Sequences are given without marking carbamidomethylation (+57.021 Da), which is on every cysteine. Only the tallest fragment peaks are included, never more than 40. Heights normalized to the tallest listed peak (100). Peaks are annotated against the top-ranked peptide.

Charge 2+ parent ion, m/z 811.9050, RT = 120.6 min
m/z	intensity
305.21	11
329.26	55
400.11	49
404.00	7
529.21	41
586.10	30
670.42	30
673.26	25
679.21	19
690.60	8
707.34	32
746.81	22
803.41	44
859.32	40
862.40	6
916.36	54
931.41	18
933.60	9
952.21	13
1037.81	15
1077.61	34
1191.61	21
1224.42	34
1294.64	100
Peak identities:
y(3)	329.26
y(4)	400.11
y(5)	529.21
y(6)	586.10
y(7)	673.26
y(8)	859.32
y(9)	916.36
y(12)	1191.61
b(8)	707.34
b(14)	1294.64
a(5)	404.00
a(8)	679.21
Candidate: VGGAFGAFGWSGEAPGR - 99%
Modified residues: none; Elemental formula: C74H103N21O21; Monoisotopic mass: 1621.7637 Da; Precursor error: +19.5 ppm; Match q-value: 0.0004; Order not fixed by the main ion series: V1-F5, G6-F8, P15-R17

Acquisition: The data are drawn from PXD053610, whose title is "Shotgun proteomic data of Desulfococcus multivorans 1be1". Derived from Desulfococcus multivorans DSM 2059. Sample details: strain: 1be1 (DSM 2059); material: cells; extract: whole-cell lysate, tryptic digest (soluble proteins, shotgun). Proteins were digested with trypsin. The mass spectrometer used for acquisition was Bruker Daltonics amaZon series. The fragment scans are low resolution (about ±0.5 m/z).